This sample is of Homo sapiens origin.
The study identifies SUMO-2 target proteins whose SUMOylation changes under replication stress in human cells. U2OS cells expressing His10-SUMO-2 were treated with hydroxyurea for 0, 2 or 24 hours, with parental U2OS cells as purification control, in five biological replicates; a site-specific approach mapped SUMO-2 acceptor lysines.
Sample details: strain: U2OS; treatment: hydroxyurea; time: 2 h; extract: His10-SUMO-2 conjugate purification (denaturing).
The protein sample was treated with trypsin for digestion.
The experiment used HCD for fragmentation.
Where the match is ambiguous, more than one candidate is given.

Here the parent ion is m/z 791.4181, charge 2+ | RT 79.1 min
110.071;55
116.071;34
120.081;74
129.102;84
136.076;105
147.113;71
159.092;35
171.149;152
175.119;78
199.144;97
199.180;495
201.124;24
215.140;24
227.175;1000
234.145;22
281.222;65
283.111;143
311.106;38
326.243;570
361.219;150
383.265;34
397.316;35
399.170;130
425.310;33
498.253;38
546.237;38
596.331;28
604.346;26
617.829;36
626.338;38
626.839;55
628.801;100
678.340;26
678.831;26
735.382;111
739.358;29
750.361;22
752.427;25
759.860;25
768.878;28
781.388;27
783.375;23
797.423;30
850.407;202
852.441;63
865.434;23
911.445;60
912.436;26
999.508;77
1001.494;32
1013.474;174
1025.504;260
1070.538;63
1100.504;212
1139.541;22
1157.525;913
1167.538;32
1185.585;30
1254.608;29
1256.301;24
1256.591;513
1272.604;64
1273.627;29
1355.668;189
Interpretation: LLVVGSYDC(+57.02)TISVR
Confidence in the match: 0.99
Mods: carbamidomethylation on C9
Elemental formula: C69H116N18O22S
Matched intensity: 71%
Cleavages seen: 9 of 13
Protein's organism: Homo sapiens
Residues whose order the peaks leave open: C9-I11, S12-V13
Ion assignments: 227.175 = b2 | 1157.525 = y10 | 326.243 = b3 | 1256.591 = y11 | 199.180 = a2 | 1100.504 = y9 | 850.407 = y7 | 1355.668 = y12 | 1013.474 = y8 | 171.149 = internal VV-CO | 361.219 = y3 | 735.382 = y6 | 136.076 = imm(Y) | 628.801 = y11 2+ | 199.144 = internal VV | 175.119 = y1 | 397.316 = a4 | 425.310 = b4 | 678.340 = y12 2+ | 215.140 = internal TI | 201.124 = internal IS